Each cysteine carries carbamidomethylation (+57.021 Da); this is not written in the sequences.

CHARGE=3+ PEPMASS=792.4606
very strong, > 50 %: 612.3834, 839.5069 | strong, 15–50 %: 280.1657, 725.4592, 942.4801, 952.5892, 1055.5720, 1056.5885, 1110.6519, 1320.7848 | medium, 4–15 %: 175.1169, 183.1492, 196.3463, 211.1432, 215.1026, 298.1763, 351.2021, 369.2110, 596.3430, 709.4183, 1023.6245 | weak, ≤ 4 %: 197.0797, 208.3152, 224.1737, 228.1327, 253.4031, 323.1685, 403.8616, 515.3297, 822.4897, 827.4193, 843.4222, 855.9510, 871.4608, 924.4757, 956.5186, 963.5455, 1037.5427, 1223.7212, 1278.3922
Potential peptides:
1. VDVGSTQLAALPLSAINLPGGILR (almost certain, 99%)
Mods: none | Chemical formula: C106H183N29O32 | Error: +0.7 ppm | Precursor neutral mass: 2374.360 Da | Order not fixed by the main ion series: V1-D2, V3-A9, P12-L13, G20-L23
Annotation: y1 = 175.1169 | int(LP-CO) = 183.1492 | int(LP) = 211.1432 | b2 = 215.1026 | int(IN) = 228.1327 | y6-NH3(2+) = 298.1763 | int(PLSA) = 369.2110 | y5 = 515.3297 | y6 = 612.3834 | y7 = 725.4592 | y8-NH3 = 822.4897 | y8 = 839.5069 | b9 = 871.4608 | b10-H2O = 924.4757 | b10 = 942.4801 | y9 = 952.5892 | y10 = 1023.6245 | b11-H2O = 1037.5427 | b11 = 1055.5720 | y11 = 1110.6519 | y13 = 1320.7848

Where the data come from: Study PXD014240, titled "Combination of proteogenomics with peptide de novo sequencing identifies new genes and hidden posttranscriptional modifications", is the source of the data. The sample was obtained from Sordaria macrospora. The sample: strain: R19027 (wild type); genotype: wild type; genome: PRJNA391581; material: mycelium; time: 7 days; medium: BMM liquid medium; method: trypsin digestion, pH 8. Protease used: trypsin.